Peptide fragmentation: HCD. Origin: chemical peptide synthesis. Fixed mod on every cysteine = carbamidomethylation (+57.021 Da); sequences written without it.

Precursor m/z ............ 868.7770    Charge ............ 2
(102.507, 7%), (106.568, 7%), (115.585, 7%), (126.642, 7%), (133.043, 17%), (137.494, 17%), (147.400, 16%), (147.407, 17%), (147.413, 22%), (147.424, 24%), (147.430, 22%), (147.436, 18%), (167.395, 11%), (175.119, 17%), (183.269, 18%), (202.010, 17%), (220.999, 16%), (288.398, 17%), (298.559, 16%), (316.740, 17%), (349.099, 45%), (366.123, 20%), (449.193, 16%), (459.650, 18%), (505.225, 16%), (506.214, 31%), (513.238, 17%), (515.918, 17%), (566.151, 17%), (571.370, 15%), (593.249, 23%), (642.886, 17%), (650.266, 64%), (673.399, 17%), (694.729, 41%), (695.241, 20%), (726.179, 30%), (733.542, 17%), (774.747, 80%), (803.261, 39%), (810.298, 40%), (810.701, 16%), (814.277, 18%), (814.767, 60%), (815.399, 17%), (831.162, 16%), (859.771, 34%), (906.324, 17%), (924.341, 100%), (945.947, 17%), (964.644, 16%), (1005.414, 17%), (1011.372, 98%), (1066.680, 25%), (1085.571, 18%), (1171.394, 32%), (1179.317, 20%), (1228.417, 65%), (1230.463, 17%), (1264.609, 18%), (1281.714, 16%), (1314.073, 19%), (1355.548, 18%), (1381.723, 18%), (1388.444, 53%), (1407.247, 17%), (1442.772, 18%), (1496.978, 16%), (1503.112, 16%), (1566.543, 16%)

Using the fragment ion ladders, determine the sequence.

At charge 2+, a precursor m/z of 868.7770 gives a neutral mass of 1735.539 Da.

y series, read from the C-terminus, starting from water plus a proton (19.018):
y1 175.119: +156.101 = R
y(n) 449.193: +274.074 = a gap, perhaps C(+57.02) + N
y(n) 506.214: +57.021 = G
y(n) 593.249: +87.035 = S
y(n) 650.266: +57.017 = G
y(n) 810.298: +160.032 = C(+57.02)
y(n) 924.341: +114.043 = perhaps N, or G + G
y(n) 1011.372: +87.031 = S
y(n) 1171.394: +160.022 = C(+57.02)
y(n) 1228.417: +57.023 = G
y(n) 1388.444: +160.027 = C(+57.02)
Gap between the last y ion and the whole peptide (MH+): 348.10 = a gap, left open

b ladder as read from the N-terminus, with a proton (1.007) as the base:
b(n) 349.099: +348.092 = a gap, left open
b(n) 566.151: +217.052 = a gap, perhaps C(+57.02) + G
b(n) 726.179: +160.028 = C(+57.02)

So far the sequence reads (348.092 Da)CGCS(114.043 Da)CGSG(274.074 Da)R, with masses in place of the unread parts.

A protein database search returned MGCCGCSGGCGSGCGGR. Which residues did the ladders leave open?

- MGC(+57.02): calculated 348.093, observed 348.092
- GG: calculated 114.043, observed 114.043
- C(+57.02)GG: calculated 274.074, observed 274.074
Peptide mass: 1735.541 Da (calculated).

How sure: near certain, 99%
Interpreted peaks:
Imm-C(cam): 133.043
y1: 175.119
b3: 349.099
y4: 449.193
y5: 506.214
b5: 566.151
y6: 593.249
y7: 650.266
y14²⁺: 694.729
b6: 726.179
y15²⁺: 774.747
y16²⁺: 803.261
y8: 810.298
precursor-H2O²⁺: 859.771
y10-H2O: 906.324
y10: 924.341
y11: 1011.372
y12: 1171.394
y13: 1228.417
y14: 1388.444